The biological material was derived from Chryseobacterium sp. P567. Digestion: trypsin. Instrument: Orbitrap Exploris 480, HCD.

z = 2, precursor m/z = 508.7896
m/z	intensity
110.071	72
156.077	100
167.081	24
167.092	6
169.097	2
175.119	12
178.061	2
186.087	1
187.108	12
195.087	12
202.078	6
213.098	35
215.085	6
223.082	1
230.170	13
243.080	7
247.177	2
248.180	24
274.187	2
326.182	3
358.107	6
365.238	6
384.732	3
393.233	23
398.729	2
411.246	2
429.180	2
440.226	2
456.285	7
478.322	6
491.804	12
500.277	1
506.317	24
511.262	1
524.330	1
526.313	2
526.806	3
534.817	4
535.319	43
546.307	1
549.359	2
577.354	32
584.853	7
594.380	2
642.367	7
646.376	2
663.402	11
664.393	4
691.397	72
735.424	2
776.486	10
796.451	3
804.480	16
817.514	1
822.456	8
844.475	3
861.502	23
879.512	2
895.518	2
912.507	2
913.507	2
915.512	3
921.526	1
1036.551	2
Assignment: (tmt)-YIANLGH
Estimated confidence: secure, 99%
PTMs: a TMT 6/10/11-plex tag on the N-terminus
Formula: C44[13C]4H74N11[15N]O12
Precursor mass error: -0.7 ppm
Bonds covered: 6 of 6
Precursor neutral mass: 1015.565 Da
Stretches of unproven order: none
Assigned peaks: 110.071 imm H | 156.077 y(1) | 186.087 int. AN | 195.087 y(2)-H2O | 213.098 y(2) | 230.170 tag ion | 326.182 y(3) | 365.238 a(1) | 393.233 b(1) | 440.226 y(4) | 478.322 a(2) | 500.277 parent-NH3^2 | 506.317 b(2) | 511.262 y(5) | 549.359 a(3) | 577.354 b(3) | 663.402 a(4) | 691.397 b(4) | 776.486 a(5) | 804.480 b(5) | 844.475 b(6)-NH3 | 861.502 b(6)